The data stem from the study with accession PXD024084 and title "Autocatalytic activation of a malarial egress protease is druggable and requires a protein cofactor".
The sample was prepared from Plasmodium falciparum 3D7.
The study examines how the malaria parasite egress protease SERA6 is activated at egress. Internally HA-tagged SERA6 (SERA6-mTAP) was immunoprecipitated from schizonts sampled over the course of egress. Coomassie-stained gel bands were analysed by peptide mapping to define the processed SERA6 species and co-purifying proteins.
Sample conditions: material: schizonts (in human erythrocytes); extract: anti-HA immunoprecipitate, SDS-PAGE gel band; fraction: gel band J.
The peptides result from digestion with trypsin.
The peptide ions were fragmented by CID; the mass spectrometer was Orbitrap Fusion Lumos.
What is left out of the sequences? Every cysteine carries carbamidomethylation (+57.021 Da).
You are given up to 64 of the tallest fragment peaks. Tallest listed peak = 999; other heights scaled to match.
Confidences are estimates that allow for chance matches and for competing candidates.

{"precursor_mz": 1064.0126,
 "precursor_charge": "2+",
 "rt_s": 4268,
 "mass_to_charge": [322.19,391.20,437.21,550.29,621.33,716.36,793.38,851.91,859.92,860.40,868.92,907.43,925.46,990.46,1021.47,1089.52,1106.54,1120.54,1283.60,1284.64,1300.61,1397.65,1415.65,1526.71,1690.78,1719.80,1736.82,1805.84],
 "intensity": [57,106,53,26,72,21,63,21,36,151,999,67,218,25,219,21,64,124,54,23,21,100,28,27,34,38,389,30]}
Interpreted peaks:
  322.19 y(2)
  391.20 b(3)
  437.21 y(3)
  550.29 y(4)
  621.33 y(5)
  716.36 internal PLENYV
  793.38 y(7)
  859.92 y(15)-H2O++
  860.40 y(15)-NH3++
  868.92 y(15)++
  907.43 y(8)
  925.46 y(16)++
  990.46 b(8)-NH3
  1021.47 y(9)
  1089.52 b(9)-NH3
  1120.54 y(10)
  1283.60 y(11)
  1397.65 y(12)
  1719.80 y(15)-NH3
  1736.82 y(15)
  1805.84 b(16)
Proposed sequence: NYIPLENYVNNGDALDFR (0.99)
Chemical formula: C95H139N25O31
Theoretical neutral mass: 2126.0069 Da
Observed mass: 2126.011 Da
Cleavage: one end was not made by the enzyme